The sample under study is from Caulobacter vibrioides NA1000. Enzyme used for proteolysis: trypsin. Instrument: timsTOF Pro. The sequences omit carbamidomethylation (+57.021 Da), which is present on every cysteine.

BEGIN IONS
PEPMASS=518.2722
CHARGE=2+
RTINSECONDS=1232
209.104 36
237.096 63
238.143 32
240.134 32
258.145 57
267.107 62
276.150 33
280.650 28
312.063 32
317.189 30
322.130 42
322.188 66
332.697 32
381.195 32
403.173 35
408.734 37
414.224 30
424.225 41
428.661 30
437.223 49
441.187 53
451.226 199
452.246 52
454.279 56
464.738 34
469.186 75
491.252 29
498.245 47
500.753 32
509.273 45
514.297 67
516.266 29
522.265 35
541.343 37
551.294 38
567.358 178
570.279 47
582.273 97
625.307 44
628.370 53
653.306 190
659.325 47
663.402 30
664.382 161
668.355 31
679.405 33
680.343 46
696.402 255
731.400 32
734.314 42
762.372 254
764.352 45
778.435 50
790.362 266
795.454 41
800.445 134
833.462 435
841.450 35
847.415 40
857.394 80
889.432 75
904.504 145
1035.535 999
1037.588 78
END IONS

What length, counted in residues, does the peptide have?
Residues: 9.

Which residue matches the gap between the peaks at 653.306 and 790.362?
That is a gap of 137.056, so it matches histidine (H) (residue mass 137.059).

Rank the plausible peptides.
MAHELAHVK 99%

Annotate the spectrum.
322.130 b3-H2O | 322.188 internal LAH | 441.187 a4 | 451.226 internal AHEL | 454.279 y4 | 469.186 b4 | 509.273 precursor-H2O++ | 567.358 y5 | 582.273 b5 | 625.307 a6 | 653.306 b6 | 696.402 y6 | 762.372 a7 | 790.362 b7 | 833.462 y7 | 889.432 b8 | 904.504 y8 | 1035.535 precursor

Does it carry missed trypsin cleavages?
Zero missed sites.

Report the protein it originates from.
Protease HtpX homolog (htpX, B8H051), residues 132 to 140.

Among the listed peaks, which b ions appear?
b4, b5, b6, b7 and b8.